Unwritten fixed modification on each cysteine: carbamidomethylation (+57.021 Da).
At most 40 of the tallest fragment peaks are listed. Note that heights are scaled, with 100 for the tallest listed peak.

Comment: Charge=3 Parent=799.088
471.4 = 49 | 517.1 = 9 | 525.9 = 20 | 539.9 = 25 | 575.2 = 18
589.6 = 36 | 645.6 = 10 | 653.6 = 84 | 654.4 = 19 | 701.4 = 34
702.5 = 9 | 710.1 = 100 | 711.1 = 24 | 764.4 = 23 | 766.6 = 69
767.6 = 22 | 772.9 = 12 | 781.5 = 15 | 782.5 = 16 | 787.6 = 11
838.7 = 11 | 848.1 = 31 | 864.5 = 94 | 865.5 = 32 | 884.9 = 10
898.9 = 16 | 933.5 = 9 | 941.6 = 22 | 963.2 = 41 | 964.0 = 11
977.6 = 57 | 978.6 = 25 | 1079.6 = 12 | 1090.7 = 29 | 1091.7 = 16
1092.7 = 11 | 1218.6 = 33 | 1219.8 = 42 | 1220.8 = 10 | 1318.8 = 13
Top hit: LSGVRDGQQHVQLLYTEPGAAR (fairly high)
PTMs: none
Formula: C103H167N33O33
Calculated monoisotopic mass: 2394.2404 Da
Share of listed intensity explained: 72%
Cleavages seen: 10 of 21
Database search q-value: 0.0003
Peak assignments:
471.4 = 49 y_5 | 517.1 = 9 ? | 525.9 = 20 ? | 539.9 = 25 b_10²⁺ | 575.2 = 18 ?
589.6 = 36 b_11²⁺ | 645.6 = 10 ? | 653.6 = 84 b_12²⁺ | 654.4 = 19 ? | 701.4 = 34 y_7
702.5 = 9 y_7 iso1 | 710.1 = 100 b_13²⁺ | 711.1 = 24 ? | 764.4 = 23 ? | 766.6 = 69 b_14²⁺
767.6 = 22 ? | 772.9 = 12 ? | 781.5 = 15 ? | 782.5 = 16 ? | 787.6 = 11 ?
838.7 = 11 ? | 848.1 = 31 b_15²⁺ | 864.5 = 94 y_8 | 865.5 = 32 y_8 iso1 | 884.9 = 10 y_16²⁺
898.9 = 16 b_16²⁺ | 933.5 = 9 ? | 941.6 = 22 b_9 | 963.2 = 41 b_17²⁺ | 964.0 = 11 ?
977.6 = 57 y_9 | 978.6 = 25 y_9 iso1 | 1079.6 = 12 ? | 1090.7 = 29 y_10 | 1091.7 = 16 y_10 iso1
1092.7 = 11 ? | 1218.6 = 33 y_11 | 1219.8 = 42 ? | 1220.8 = 10 ? | 1318.8 = 13 ?

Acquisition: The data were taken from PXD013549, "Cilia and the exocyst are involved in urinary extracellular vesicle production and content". Sampled organism(s): Canis lupus familiaris. The sample: strain: MDCK; material: extracellular vesicles from conditioned medium; medium: MEM with 5% exosome-depleted FBS; extract: ultracentrifugation pellet, tryptic digest. The proteins were cleaved with trypsin. The data come from LTQ Orbitrap Elite. Expect fragment mass errors of up to 0.5 m/z.